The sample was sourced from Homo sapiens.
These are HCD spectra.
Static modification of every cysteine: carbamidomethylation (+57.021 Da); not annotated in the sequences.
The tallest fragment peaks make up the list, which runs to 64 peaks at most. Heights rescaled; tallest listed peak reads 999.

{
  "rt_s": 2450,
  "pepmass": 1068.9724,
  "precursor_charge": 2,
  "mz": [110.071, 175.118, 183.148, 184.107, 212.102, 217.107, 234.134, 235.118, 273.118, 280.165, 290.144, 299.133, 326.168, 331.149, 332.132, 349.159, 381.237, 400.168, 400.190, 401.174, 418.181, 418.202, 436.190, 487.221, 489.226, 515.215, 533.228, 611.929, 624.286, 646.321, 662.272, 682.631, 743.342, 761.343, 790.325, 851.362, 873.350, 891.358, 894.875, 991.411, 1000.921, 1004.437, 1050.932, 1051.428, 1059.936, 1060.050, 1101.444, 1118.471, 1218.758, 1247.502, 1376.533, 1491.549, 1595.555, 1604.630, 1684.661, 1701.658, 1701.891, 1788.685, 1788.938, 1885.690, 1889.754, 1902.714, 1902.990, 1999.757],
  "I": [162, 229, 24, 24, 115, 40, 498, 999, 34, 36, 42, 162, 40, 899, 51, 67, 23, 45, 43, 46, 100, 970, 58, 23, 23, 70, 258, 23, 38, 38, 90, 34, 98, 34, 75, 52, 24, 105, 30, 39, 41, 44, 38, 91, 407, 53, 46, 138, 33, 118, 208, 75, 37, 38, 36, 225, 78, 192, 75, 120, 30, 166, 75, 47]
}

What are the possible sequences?
1) HPNSPLDEENLTQEN(+0.98)QDR (very high, 98%)

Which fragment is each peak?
[(175.118, "y1"), (290.144, "y2"), (418.202, "y3"), (533.228, "y4"), (662.272, "y5"), (790.325, "y6"), (235.118, "b2"), (349.159, "b3"), (436.190, "b4"), (646.321, "b6"), (761.343, "b7"), (273.118, "y2-NH3"), (400.190, "y3-H2O"), (401.174, "y3-NH3"), (515.215, "y4-H2O"), (217.107, "b2-H2O"), (331.149, "b3-H2O"), (332.132, "b3-NH3"), (418.181, "b4-H2O"), (743.342, "b7-H2O"), (851.362, "b15-H2O++"), (184.107, "int PN-CO"), (212.102, "int PN"), (299.133, "int PNS"), (326.168, "int PLD"), (110.071, "imm. H")]